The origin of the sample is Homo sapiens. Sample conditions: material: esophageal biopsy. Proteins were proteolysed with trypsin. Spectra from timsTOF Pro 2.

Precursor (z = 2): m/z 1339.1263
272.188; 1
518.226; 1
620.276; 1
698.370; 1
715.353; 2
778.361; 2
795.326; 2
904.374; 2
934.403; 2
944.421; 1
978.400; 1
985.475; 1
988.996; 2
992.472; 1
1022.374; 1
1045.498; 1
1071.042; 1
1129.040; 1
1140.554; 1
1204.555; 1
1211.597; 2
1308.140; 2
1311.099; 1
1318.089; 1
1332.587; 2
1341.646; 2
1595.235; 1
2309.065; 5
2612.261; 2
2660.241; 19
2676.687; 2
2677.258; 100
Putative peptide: QQLPTFLQQM[Oxidation]QNPDTLSAM[Oxidation]SNPR - 0.60
Measured neutral mass: 2676.238 Da
Fragment ions:
272.188; 1 = ?
518.226; 1 = ?
620.276; 1 = y5
698.370; 1 = ?
715.353; 2 = ?
778.361; 2 = y7
795.326; 2 = ?
904.374; 2 = ?
934.403; 2 = ?
944.421; 1 = ?
978.400; 1 = ?
985.475; 1 = ?
988.996; 2 = ?
992.472; 1 = y9
1022.374; 1 = ?
1045.498; 1 = ?
1071.042; 1 = ?
1129.040; 1 = ?
1140.554; 1 = ?
1204.555; 1 = y11
1211.597; 2 = ?
1308.140; 2 = ?
1311.099; 1 = ?
1318.089; 1 = ?
1332.587; 2 = ?
1341.646; 2 = b11-H2O
1595.235; 1 = ?
2309.065; 5 = ?
2612.261; 2 = ?
2660.241; 19 = ?
2676.687; 2 = ?
2677.258; 100 = precursor